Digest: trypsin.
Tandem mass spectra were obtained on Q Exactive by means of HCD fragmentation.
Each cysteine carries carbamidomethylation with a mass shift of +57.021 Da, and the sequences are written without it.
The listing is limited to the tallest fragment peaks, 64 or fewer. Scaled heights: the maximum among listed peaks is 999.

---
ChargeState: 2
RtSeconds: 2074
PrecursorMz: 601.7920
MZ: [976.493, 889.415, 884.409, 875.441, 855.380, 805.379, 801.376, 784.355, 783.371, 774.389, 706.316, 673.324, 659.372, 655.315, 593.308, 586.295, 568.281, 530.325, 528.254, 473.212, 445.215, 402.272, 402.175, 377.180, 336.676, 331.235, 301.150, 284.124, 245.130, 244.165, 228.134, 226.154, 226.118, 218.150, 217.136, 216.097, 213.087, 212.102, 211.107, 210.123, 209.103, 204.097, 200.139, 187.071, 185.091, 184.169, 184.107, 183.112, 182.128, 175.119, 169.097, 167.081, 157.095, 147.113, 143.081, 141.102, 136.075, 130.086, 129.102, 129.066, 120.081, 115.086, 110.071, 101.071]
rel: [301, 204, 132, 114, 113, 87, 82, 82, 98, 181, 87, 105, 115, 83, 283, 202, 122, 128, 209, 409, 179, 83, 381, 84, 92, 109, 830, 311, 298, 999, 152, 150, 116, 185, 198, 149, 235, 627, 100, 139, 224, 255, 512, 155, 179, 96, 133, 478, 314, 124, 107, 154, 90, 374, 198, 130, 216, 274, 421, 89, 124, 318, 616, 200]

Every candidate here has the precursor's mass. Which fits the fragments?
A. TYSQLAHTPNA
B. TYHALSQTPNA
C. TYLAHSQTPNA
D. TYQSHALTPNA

The answer is TYHALSQTPNA, option B. Totals of matched b and y ions: 3 for A, 7 for B, 5 for C and 3 for D.

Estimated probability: 0.99
Annotation: 101.071 -> imm Q, 110.071 -> imm H, 136.075 -> imm Y, 187.071 -> y2-17, 204.097 -> y2, 284.124 -> y3-17, 301.150 -> y3, 402.175 -> b3, 445.215 -> a4, 473.212 -> b4, 568.281 -> b5-18, 586.295 -> b5, 655.315 -> b6-18, 673.324 -> b6, 783.371 -> b7-18, 784.355 -> b7-17, 801.376 -> b7, 884.409 -> b8-18